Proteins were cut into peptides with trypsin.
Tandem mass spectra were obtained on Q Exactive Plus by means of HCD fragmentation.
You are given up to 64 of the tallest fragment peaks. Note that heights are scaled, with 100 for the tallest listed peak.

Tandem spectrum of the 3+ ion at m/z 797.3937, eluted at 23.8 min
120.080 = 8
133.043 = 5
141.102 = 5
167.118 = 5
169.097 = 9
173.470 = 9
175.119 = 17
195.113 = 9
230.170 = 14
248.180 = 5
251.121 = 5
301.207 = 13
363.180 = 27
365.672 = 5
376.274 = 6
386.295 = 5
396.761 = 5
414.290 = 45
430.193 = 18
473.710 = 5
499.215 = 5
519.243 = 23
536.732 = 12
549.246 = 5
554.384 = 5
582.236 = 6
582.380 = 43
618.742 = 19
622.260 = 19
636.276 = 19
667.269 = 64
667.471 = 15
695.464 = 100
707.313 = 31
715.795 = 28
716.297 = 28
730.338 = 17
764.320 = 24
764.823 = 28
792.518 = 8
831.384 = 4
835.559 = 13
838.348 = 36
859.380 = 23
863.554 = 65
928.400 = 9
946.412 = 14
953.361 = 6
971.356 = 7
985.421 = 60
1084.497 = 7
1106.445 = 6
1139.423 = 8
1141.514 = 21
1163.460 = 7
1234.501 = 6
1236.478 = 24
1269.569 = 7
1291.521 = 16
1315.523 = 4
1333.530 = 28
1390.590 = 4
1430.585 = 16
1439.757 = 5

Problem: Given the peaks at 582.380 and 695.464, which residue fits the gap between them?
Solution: The match is leucine or isoleucine (L/I): gap 113.084, residue mass 113.084.

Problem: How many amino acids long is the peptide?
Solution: The peptide has 22 residues.

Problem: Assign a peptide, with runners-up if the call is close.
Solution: {"[TMT6plex]-ALPALPAPPPPGEDTDSGN[Deamidated]GMR": "85%"}

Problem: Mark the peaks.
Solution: b5 at 695.46, b7 at 863.55, y13++ at 667.27, b2 at 414.29, b4 at 582.38, y14++ 13C at 716.30, y15++ 13C at 764.82, y13 at 1333.53, y14++ at 715.80, y3 at 363.18, y15++ at 764.32, y12 at 1236.48, y6 at 622.26, y12++ at 618.74, y1 at 175.12, y14 at 1430.59, a5 at 667.47, cleaved tag at 230.17, b1 at 301.21, a7 at 835.56, int(PP) at 195.11, int(PA) at 169.10, y11 at 1139.42, b6 at 792.52, y9 at 953.36, int(PP-CO) at 167.12, a2 at 386.30, a4 at 554.38, int(PA-CO) at 141.10, y13-H2O at 1315.52

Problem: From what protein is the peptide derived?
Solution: Uncharacterized protein (CTHT_0007020, G0RYK5, Chaetomium thermophilum), residues 128 to 149.

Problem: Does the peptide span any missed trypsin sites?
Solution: None.

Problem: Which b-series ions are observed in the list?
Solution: b1, b2, b4, b5, b6 and b7.

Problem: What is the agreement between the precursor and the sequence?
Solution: Theoretical m/z = 797.4002, thus error = -8.1 ppm.